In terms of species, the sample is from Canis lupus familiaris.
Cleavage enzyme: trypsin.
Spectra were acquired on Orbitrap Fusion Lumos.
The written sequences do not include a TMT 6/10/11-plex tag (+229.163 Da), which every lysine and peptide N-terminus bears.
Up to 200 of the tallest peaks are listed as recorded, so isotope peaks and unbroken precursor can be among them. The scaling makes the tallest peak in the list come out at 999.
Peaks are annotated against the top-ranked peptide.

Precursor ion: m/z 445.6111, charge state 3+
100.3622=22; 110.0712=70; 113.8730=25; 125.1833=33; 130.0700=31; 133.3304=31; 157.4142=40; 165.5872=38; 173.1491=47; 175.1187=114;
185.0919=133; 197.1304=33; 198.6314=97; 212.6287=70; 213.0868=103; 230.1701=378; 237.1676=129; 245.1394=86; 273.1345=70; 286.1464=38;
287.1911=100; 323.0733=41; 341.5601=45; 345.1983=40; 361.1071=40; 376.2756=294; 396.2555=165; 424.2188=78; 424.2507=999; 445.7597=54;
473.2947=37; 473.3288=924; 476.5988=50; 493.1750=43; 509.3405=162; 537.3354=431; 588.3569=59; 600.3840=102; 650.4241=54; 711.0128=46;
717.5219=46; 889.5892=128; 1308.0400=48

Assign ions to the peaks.
376.2756 [y1], 473.3288 [y2], 237.1676 [y2++], 588.3569 [y3], 287.1911 [b1], 424.2507 [b2], 212.6287 [b2++], 537.3354 [b3], 650.4241 [b4], 396.2555 [a2], 509.3405 [a3], 185.0919 [internal PD-CO], 213.0868 [internal PD], 110.0712 [imm H], 230.1701 [intact tag]

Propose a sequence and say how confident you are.
1) GHLIPDPK [99%]

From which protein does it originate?
Alpha-galactosidase (NAGA, A0A8C0PJN6), residues 89 to 96.

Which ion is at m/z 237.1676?
m/z 237.1676, ion y2++, the last 2 residues (PK), charge 2+.

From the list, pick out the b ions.
b1, b2, b3 and b4.